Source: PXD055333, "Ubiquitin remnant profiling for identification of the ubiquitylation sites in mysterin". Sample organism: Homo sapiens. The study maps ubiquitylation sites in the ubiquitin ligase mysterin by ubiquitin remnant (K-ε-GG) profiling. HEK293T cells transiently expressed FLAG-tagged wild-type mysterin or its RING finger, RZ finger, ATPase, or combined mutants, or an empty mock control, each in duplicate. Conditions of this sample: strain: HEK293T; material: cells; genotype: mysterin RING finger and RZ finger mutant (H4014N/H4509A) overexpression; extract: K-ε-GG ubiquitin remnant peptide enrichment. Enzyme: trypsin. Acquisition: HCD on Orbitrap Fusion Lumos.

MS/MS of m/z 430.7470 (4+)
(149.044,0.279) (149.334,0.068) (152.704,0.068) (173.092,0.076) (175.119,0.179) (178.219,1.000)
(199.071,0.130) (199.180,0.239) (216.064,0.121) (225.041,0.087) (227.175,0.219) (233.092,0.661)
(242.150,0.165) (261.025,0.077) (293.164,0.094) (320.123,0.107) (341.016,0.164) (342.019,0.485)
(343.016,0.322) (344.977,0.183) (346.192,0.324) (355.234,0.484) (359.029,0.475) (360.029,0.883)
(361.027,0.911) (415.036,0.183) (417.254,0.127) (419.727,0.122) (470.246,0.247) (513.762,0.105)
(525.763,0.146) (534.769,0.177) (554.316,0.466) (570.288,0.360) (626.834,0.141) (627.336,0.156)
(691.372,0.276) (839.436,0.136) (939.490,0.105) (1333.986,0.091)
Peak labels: [(175.119, "y1 +R"), (417.254, "y2 +K[GG]"), (554.316, "y3 +H"), (691.372, "y4 +H"), (346.192, "y4^2"), (419.727, "y5^2 +F"), (939.490, "y6 +T"), (470.246, "y6^2"), (534.769, "y7^2 +E"), (570.288, "y8^2 +A"), (626.834, "y9^2 +L"), (227.175, "b2 +IL"), (355.234, "b3 +Q"), (525.763, "y7-18^2"), (199.180, "a2"), (627.336, "y9^2+i")]
Interpretation: ILQLLAETFHHK[GG]R
Estimated probability: 0.99
PTMs: a diglycine remnant of ubiquitin on K12 | Elemental formula: C78H126N24O20 | Monoisotopic mass: 1718.9580 Da | Share of listed intensity explained: 35% | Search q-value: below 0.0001 | Protein match: tRNA (34-2'-O)-methyltransferase regulator WDR6 (WDR6, Q9NNW5) | Residues: 899-911 | Protein's organism: Homo sapiens | Residues whose order the peaks leave open: none